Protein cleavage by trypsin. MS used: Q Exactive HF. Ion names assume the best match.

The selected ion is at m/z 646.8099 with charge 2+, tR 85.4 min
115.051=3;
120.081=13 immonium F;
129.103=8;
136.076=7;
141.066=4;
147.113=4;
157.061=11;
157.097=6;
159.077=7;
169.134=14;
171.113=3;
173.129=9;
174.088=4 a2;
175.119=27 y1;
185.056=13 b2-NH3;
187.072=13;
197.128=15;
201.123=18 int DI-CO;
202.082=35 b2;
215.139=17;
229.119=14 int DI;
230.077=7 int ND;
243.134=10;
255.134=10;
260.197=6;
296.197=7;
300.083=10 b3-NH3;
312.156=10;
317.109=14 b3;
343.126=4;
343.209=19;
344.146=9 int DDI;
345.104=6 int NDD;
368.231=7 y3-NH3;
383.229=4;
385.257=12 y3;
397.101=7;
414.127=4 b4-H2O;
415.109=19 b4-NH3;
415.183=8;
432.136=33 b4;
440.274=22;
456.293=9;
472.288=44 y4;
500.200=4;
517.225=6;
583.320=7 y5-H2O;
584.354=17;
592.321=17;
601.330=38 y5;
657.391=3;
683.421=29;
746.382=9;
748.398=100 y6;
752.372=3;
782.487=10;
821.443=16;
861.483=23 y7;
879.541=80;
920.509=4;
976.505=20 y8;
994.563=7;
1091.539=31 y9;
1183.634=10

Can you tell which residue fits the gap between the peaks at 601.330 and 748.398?
It works out to 147.068, which fits phenylalanine (F) (residue mass 147.068).

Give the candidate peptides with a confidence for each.
SNDDIFESPLR
Confidence: very strong
Looks chimeric with: ADLDPVVQIPAR (2+), giving b2 187.072, y3 343.209, b4 415.183, y4 456.293, y5 584.354, y6 683.421, y7 782.487, y8 879.541, y9 994.563